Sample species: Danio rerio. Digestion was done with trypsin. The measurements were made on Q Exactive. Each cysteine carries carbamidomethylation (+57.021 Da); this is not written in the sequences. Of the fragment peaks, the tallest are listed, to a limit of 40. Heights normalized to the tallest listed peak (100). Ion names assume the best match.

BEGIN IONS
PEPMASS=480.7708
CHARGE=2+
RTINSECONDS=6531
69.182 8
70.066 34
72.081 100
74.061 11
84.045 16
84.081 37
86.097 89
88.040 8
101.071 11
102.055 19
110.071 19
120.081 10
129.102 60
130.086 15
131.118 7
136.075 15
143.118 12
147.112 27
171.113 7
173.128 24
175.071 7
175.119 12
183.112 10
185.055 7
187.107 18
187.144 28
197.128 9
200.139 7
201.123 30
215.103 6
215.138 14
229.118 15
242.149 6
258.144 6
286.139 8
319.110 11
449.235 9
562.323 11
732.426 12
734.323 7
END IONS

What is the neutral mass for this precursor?
A neutral mass of 959.527 Da follows from (m/z − 1.00728) × 2.

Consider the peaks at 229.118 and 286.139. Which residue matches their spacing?
They sit 57.021 apart, and that matches glycine (G) (residue mass 57.021).

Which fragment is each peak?
y(1): 147.112
y(5): 449.235
y(6): 562.323
y(8): 732.426
b(2): 229.118
b(3): 286.139
y(1)-H2O: 129.102
y(1)-NH3: 130.086
y(2)-NH3: 187.107
a(2): 201.123
a(3): 258.144
internal GI-CO: 143.118
internal GI: 171.113
imm(V): 72.081
imm(T): 74.061
imm(E-H2O): 84.045
imm(K-NH3): 84.081
imm(L/I): 86.097
imm(E): 102.055

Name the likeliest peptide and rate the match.
VEGILGSTGK, 99%

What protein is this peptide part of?
GM2 ganglioside activator (gm2a, Q568N7), residues 175 to 184.

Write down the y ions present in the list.
y1, y5, y6 and y8.

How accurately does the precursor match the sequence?
Error -1.8 ppm vs. calculated m/z 480.7717.

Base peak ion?
m/z 72.081 is imm(V): the immonium ion of valine.